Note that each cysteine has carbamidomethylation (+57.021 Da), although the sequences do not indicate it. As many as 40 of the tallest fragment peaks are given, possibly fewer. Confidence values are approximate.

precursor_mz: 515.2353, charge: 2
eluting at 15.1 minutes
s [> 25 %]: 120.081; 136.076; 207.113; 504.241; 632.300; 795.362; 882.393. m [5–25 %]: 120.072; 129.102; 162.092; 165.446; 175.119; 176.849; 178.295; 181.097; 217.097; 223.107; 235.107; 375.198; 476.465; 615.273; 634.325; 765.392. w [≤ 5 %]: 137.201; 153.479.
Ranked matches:
#1 FSYQEAER (near certain, 99%)
Modified residues: none
Elemental formula: C45H64N12O16
Monoisotopic mass: 1028.4563 Da
Observed mass: 1028.456 Da
Stretches of unproven order: A6-E7
Marked peaks:
| m/z | ion |
|---|---|
| 120.08 | imm F |
| 136.08 | imm Y |
| 175.12 | y1 |
| 207.11 | a2 |
| 217.10 | b2-H2O |
| 235.11 | b2 |
| 375.20 | y3 |
| 504.24 | y4 |
| 615.27 | y5-NH3 |
| 632.30 | y5 |
| 795.36 | y6 |
| 882.39 | y7 |

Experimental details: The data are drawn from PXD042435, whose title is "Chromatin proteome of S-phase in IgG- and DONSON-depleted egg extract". The sample derives from Xenopus laevis. Sample details: material: egg extract replicating chromatin; fraction: band 04. Protein cleavage by trypsin. Recorded on Orbitrap Fusion Lumos.